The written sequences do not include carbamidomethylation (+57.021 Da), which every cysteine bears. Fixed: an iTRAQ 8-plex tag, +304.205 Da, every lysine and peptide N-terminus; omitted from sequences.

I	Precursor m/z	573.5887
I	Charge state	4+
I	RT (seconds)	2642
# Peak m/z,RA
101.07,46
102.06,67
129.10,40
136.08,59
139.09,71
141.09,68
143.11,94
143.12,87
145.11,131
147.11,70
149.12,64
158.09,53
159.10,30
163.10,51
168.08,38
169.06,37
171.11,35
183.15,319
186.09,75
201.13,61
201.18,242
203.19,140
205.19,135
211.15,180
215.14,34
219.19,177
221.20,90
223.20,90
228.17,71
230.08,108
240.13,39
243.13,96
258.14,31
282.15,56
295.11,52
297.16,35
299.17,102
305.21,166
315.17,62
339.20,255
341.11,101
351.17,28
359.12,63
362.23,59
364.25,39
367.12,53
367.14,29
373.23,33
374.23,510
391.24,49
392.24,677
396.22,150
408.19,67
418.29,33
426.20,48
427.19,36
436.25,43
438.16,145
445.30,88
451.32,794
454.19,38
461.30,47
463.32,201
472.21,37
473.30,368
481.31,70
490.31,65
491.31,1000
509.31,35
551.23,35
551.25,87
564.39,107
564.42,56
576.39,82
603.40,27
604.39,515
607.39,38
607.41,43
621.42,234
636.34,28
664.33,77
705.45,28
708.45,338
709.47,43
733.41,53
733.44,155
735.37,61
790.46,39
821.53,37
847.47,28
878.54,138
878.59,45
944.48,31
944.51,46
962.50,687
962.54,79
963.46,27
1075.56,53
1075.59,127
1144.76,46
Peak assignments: y_1 +K at 451.32; y_2 +L at 564.39; y_3 +G at 621.42; y_4 +S at 708.45; y_5 +L at 821.53; y_6 +G at 878.54; b_1 +S at 392.24; b_2 +V at 491.31; b_3 +L at 604.39; b_4 +E at 733.44; b_5 +G at 790.46; b_6 +G at 847.47; b_7 +D at 962.50; b_8 +I at 1075.59; b_2-H2O at 473.30; b_7-H2O at 944.51; a_1 at 364.25; a_2 at 463.32; a_3 at 576.39; internal GL at 171.11; internal QG at 186.09; internal GLS-H2O at 240.13; internal LE at 243.13; internal GLS at 258.14; internal EGGD at 359.12; internal PLQG at 396.22; imm(Q) at 101.07; whole tag at 305.21
Best candidate: SVLEGGDIPLQGLSGLK [confident]
Elemental formula: C88[13C]14H175N25[15N]2O31 | Monoisotopic mass: 2290.3358 Da | Error: -4.4 ppm | Share of listed intensity explained: 53% | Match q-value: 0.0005 | Protein: Sorbin and SH3 domain containing 1 (SORBS1, A0ABI7WUS8) | Taxon: Felis catus | Observed mass: 2290.326 Da | Order not shown by the fragments: P9-Q11

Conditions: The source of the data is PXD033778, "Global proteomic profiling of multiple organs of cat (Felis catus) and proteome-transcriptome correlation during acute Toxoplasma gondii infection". The analysed material came from Felis catus. Conditions of this sample: time: 7 days post-infection. Digestion: trypsin. Instrument of acquisition: TripleTOF 5600.